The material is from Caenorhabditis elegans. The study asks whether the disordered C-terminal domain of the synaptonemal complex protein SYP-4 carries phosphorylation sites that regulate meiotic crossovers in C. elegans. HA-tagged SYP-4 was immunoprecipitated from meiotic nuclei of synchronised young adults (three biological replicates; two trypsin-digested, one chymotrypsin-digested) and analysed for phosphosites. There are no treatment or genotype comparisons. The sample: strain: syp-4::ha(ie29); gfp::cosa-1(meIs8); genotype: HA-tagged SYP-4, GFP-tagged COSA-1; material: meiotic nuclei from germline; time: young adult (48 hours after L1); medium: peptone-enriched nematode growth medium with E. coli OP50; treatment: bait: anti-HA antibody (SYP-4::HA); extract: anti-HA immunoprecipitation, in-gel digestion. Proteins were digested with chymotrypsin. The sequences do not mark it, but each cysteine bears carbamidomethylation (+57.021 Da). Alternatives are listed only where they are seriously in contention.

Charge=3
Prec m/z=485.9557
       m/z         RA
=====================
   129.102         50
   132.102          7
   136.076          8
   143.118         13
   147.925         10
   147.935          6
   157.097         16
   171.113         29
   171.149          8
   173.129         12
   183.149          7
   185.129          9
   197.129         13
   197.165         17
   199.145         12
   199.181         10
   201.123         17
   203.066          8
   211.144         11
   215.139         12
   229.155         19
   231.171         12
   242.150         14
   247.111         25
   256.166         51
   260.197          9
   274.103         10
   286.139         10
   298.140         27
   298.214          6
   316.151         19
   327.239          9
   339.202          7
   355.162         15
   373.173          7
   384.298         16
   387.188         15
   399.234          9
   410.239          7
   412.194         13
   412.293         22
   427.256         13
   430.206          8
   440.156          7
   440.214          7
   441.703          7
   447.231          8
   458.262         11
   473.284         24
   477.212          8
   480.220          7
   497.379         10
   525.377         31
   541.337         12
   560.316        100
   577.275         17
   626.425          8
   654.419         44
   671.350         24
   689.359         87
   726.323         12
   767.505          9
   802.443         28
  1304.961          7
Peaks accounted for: [(132.10, "y1 +L"), (473.28, "y4 +GRQ"), (560.32, "y5 +S"), (689.36, "y6 +E"), (802.44, "y7 +I"), (412.29, "b4"), (525.38, "b5 +I"), (654.42, "b6 +E"), (767.51, "b7 +I"), (242.15, "y2-H2O"), (399.23, "y3-NH3"), (671.35, "y6-H2O"), (211.14, "b2-NH3"), (384.30, "a4"), (497.38, "a5"), (626.43, "a6"), (274.10, "int. ESG"), (298.21, "int. AII"), (387.19, "int. IESG"), (427.26, "int. AIIE"), (430.21, "int. ESGR")]
Hits:
- KVAIIEIESGRQL [confident]
Modified residues: none
Molecular formula: C64H114N18O20
Cleavages seen: 7 of 12
Protein: Very long-chain fatty acid transport protein (acs-22, Q18916)
Position in protein: 96-108
Taxon: Caenorhabditis elegans
Neutral mass: 1454.845 Da
Order taken from the database: K1-I4, G10-Q12